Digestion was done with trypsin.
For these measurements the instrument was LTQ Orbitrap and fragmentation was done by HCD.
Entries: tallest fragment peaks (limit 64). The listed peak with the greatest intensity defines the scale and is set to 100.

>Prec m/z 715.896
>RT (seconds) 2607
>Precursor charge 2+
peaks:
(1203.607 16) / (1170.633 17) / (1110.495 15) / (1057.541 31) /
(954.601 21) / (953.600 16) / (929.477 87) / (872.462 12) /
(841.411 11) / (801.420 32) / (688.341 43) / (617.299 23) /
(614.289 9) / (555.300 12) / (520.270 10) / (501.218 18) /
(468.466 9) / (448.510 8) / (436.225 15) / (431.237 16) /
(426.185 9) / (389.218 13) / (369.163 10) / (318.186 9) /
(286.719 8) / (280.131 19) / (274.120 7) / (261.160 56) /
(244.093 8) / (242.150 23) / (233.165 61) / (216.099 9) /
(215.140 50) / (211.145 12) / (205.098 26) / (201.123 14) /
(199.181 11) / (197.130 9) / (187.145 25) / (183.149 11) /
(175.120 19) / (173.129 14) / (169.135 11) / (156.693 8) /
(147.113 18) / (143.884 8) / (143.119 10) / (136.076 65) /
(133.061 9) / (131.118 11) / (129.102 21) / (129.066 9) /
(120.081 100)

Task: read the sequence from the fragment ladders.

Precursor (2+) at m/z 715.896: neutral mass 1429.777 Da.

y ladder, read from the C-terminal end, beginning with water plus a proton (19.018):
y1 175.120: +156.102 = R
y3 431.237: +256.117 = a gap consistent with Q + Q
y? 617.299: +186.062 = perhaps W, or A + D, or E + G (order unknown)
y? 688.341: +71.042 = A
y? 801.420: +113.079 = L/I
y? 872.462: +71.042 = A
y? 929.477: +57.015 = G
y? 1057.541: +128.064 = Q
y? 1170.633: +113.092 = L/I
The gap from the last y ion to the whole peptide (MH+) is 260.15, which corresponds to perhaps F + L/I (order unknown)

That gives (260.15 Da)LQGALA(186.062 Da)(256.117 Da)R; these steps do not settle the rest. Each L may be isoleucine.

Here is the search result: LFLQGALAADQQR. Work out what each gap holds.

260.15 = LF (calculated 260.152)
186.062 = AD (calculated 186.064)
256.117 = QQ (calculated 256.117)
Calculated mass 1429.768 Da; observed 1429.777 Da.

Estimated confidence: firm
Explained peaks: y1 = 175.120 | y3 = 431.237 | y5 = 617.299 | y6 = 688.341 | y7 = 801.420 | y8 = 872.462 | y9 = 929.477 | y10 = 1057.541 | y11 = 1170.633 | b2 = 261.160 | y10-18^2 = 520.270 | a2 = 233.165 | int(GA) = 129.066 | int(DQ-28) = 216.099 | int(LQ) = 242.150 | int(DQ) = 244.093 | int(FLQ) = 389.218 | immonium F = 120.081